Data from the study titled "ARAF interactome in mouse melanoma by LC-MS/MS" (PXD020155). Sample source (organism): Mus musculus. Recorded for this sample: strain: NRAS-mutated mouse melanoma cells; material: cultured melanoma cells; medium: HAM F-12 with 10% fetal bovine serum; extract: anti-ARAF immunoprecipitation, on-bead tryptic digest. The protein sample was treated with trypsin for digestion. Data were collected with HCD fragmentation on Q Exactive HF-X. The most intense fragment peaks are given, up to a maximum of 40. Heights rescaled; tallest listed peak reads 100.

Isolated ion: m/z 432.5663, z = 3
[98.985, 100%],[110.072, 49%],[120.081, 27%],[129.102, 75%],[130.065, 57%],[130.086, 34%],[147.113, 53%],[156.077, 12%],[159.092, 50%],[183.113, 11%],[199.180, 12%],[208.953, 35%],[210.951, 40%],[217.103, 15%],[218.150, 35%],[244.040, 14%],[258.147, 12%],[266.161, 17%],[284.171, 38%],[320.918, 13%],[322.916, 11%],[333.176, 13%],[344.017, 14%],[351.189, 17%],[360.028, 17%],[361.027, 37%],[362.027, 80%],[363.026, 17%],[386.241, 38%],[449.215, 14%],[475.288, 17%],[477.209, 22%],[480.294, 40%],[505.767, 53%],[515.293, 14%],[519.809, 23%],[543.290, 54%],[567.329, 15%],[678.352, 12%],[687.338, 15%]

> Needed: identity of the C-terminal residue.
Lysine, written K.

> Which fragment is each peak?
y1 +K = 147.113 | y2 +H = 284.171 | y4 +PV = 480.294 | y5 +S = 567.329 | b5 = 543.290 | y1-H2O = 129.102 | y1-NH3 = 130.086 | y2-H2O = 266.161 | a5 = 515.293 | imm(H) = 110.072 | imm(W) = 159.092

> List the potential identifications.
SGRLEWSPVHK (secure, 99%)

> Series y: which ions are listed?
y1, y2, y4 and y5.

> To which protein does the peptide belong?
V-type proton ATPase subunit H (Atp6v1h, Q8BVE3), residues 361 to 371.